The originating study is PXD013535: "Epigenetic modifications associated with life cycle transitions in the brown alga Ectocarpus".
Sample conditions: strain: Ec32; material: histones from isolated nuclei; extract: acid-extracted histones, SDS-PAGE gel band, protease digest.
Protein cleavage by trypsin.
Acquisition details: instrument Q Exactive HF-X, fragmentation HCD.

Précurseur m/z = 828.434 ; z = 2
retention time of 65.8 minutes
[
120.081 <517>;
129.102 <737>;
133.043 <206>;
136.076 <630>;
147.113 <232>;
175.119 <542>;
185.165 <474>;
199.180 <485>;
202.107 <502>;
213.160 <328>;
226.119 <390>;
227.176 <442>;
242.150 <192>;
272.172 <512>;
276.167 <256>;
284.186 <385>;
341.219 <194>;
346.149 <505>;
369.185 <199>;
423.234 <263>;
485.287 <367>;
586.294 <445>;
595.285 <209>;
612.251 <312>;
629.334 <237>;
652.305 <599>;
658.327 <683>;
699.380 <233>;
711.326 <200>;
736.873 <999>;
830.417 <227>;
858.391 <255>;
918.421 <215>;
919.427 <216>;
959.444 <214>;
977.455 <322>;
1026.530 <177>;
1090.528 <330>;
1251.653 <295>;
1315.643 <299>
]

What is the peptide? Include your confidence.
LINPQLM(+15.99)MLGQEPR (prob. 0.95)

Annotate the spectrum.
175.119 → y1
272.172 → y2
586.294 → y5
699.380 → y6
830.417 → y7
977.455 → y8
1090.528 → y9
1315.643 → y11
658.327 → y11^2
227.176 → b2
341.219 → b3
959.444 → y8-H2O
1251.653 → y11-CH4SO
199.180 → a2

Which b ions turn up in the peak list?
b2 and b3.

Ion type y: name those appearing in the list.
y1, y2, y5, y6, y7, y8, y9 and y11.